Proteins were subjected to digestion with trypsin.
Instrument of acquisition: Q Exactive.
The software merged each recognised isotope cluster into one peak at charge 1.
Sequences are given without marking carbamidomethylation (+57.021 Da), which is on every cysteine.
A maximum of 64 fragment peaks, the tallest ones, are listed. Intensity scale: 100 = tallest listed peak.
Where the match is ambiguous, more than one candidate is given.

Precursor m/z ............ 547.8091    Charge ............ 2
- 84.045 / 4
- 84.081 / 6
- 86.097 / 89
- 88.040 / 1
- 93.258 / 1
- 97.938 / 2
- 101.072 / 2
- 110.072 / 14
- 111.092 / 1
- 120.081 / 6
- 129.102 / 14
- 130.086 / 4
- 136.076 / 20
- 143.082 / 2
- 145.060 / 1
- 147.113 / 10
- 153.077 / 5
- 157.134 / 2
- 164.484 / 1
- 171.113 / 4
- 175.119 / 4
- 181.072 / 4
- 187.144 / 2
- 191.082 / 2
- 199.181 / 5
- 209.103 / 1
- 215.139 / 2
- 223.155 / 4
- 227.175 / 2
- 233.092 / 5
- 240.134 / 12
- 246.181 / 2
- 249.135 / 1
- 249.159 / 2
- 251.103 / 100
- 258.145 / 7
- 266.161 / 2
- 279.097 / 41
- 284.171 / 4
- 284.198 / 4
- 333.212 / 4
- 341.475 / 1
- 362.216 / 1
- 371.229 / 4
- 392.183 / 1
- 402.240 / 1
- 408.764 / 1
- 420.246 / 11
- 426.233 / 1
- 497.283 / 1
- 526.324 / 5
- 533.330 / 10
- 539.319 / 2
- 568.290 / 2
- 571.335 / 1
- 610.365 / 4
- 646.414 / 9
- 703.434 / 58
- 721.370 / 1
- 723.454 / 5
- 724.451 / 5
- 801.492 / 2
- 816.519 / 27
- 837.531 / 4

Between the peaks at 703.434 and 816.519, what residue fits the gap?
Peak-to-peak difference 113.085; matches leucine or isoleucine (L/I), residue mass 113.084.

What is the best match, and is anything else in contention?
DYIGLISSVK, secure

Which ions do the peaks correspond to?
m/z 84.081: K-NH3 immonium
m/z 86.097: L/I immonium
m/z 88.040: a_1
m/z 129.102: y_1-H2O
m/z 130.086: y_1-NH3
m/z 136.076: Y immonium
m/z 147.113: y_1
m/z 171.113: int(IG)
m/z 199.181: int(LI-CO)
m/z 227.175: int(LI)
m/z 246.181: y_2
m/z 251.103: a_2
m/z 279.097: b_2
m/z 284.198: int(IGL)
m/z 333.212: y_3
m/z 371.229: int(GLIS)
m/z 392.183: b_3
m/z 402.240: y_4-H2O
m/z 408.764: y_8++
m/z 420.246: y_4
m/z 533.330: y_5
m/z 646.414: y_6
m/z 703.434: y_7
m/z 816.519: y_8